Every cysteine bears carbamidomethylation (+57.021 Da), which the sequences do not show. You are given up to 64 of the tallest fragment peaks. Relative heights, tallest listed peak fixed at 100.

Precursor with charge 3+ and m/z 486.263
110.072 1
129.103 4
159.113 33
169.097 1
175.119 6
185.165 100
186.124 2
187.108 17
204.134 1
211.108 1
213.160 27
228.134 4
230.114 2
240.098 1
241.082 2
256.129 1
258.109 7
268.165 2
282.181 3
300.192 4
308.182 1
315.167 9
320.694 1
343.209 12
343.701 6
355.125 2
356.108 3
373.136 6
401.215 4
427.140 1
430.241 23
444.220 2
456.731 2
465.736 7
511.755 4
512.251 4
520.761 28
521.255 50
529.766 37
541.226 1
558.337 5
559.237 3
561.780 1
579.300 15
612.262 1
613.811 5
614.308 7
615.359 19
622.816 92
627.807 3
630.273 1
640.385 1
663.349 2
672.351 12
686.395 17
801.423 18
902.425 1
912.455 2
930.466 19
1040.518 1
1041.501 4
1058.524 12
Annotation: 175.119 [y1] | 343.209 [y3] | 430.241 [y4] | 558.337 [y5] | 615.359 [y6] | 308.182 [y6²⁺] | 686.395 [y7] | 343.701 [y7²⁺] | 801.423 [y8] | 401.215 [y8²⁺] | 930.466 [y9] | 465.736 [y9²⁺] | 1058.524 [y10] | 529.766 [y10²⁺] | 579.300 [y11²⁺] | 622.816 [y12²⁺] | 672.351 [y13²⁺] | 213.160 [b2] | 300.192 [b3] | 912.455 [y9-H2O] | 456.731 [y9-H2O²⁺] | 1040.518 [y10-H2O] | 1041.501 [y10-NH3] | 520.761 [y10-H2O²⁺] | 521.255 [y10-NH3²⁺] | 613.811 [y12-H2O²⁺] | 614.308 [y12-NH3²⁺] | 663.349 [y13-H2O²⁺] | 282.181 [b3-H2O] | 185.165 [a2] | 159.113 [VS-CO internal] | 169.097 [PA internal] | 186.124 [GK internal] | 187.108 [VS internal] | 228.134 [VQ internal] | 230.114 [QE-CO internal] | 240.098 [QE-H2O internal] | 256.129 [SPA internal] | 258.109 [QE internal] | 315.167 [SVQ internal] | 355.125 [QED-H2O internal] | 373.136 [QED internal]
Peptide matches:
* LVSVQEDAGKSPAR (99%)
Molecular formula: C61H105N19O22
Theoretical neutral mass: 1455.7682 Da
Explained intensity: 94%
Bonds covered: 12 of 13
Measured neutral mass: 1455.767 Da

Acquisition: Sample conditions: run type: standard. Tandem mass spectra were obtained by HCD. These are synthetic peptides, not a digest.